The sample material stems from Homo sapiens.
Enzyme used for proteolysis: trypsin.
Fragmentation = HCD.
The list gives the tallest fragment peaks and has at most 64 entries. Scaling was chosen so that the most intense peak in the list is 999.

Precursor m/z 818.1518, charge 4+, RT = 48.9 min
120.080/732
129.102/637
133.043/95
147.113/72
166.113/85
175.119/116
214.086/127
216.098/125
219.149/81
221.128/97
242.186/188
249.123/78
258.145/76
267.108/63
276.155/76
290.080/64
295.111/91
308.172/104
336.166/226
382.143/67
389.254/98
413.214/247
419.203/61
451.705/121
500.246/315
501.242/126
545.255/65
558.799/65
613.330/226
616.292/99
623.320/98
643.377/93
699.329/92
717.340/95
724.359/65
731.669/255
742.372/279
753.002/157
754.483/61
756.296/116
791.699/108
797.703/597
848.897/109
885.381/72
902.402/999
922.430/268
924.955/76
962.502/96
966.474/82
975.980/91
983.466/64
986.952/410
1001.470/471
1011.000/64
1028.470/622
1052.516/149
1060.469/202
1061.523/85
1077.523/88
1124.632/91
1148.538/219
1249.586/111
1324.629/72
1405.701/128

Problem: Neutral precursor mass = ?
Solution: 3268.578 Da [(m/z − 1.00728) × 4].

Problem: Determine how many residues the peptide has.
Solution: 28 residues.

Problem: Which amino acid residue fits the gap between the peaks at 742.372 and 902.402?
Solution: The difference is 160.030, which corresponds to cysteine (C) with carbamidomethylation, residue mass 160.031.

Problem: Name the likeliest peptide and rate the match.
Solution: LKFM[Oxidation]SPLEDQTVKEGETATFVC[Carbamidomethyl]ELSHEK
Reliability: very high

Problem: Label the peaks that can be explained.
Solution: 147.113: y1, 276.155: y2, 413.214: y3, 500.246: y4, 613.330: y5, 742.372: y6, 902.402: y7, 451.705: y7++, 1001.470: y8, 501.242: y8++, 1148.538: y9, 1249.586: y10, 242.186: b2, 389.254: b3, 623.320: b5, 962.502: b8, 1077.523: b9, 1405.701: b12, 924.955: b16++, 1011.000: b18++, 1061.523: b19++, 129.102: y1-H2O, 258.145: y2-H2O, 724.359: y6-H2O, 885.381: y7-NH3, 983.466: y8-H2O, 616.292: y10-H2O++, 966.474: b17-H2O++, 1052.516: b19-H2O++, 221.128: int TF-CO, 249.123: int TF, 267.108: int HE, 290.080: int C[Carbamidomethyl]E, 295.111: int FM[Oxidation], 382.143: int FM[Oxidation]S, 120.080: immonium F, 133.043: immonium C(cam)

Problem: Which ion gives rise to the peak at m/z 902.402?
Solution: The signal at m/z 902.402 corresponds to y7, namely the last 7 residues (CELSHEK), charge 1+.